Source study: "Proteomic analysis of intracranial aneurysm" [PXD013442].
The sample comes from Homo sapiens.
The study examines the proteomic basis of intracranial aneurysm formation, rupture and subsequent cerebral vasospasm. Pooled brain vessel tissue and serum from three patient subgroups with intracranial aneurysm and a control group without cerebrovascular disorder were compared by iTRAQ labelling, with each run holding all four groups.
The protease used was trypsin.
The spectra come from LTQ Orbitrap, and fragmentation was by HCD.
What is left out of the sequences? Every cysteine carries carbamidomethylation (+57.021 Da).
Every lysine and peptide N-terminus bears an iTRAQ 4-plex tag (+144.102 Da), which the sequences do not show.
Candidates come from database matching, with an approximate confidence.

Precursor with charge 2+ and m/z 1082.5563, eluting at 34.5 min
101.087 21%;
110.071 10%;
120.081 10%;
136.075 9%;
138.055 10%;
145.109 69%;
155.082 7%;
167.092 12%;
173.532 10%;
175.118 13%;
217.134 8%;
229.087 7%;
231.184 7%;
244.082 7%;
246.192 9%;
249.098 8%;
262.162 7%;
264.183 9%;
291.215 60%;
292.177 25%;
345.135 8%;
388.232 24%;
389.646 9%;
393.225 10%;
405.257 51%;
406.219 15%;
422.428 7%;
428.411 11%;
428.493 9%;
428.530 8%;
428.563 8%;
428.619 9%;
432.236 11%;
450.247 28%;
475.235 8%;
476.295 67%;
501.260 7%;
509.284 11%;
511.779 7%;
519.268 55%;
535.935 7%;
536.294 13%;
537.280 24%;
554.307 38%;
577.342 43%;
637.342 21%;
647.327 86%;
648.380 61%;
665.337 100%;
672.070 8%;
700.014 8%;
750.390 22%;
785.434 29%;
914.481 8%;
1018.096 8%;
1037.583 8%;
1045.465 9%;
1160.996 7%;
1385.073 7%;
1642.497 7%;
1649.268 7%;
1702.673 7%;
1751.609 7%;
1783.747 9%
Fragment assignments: 291.22 = y1, 405.26 = y2, 476.30 = y3, 577.34 = y4, 648.38 = y5, 785.43 = y6, 914.48 = y7, 750.39 = y13(2+), 292.18 = b1, 393.23 = b2, 450.25 = b3, 537.28 = b4, 665.34 = b5, 388.23 = y2-NH3, 432.24 = b3-H2O, 519.27 = b4-H2O, 647.33 = b5-H2O, 264.18 = a1, 509.28 = a4, 637.34 = a5, 110.07 = imm. H, 120.08 = imm. F, 145.11 = cleaved tag
Likeliest peptide: FTGSQPFGQGVEHATANK
Probability: 99%
Other possibilities: none close
Modified residues: only the fixed ones; Chemical formula: C90[13C]6H146N26[15N]2O29; Theoretical neutral mass: 2163.0953 Da; Taxon: Homo sapiens; Measured neutral mass: 2163.098 Da; Residues the ladder does not order: P6-V11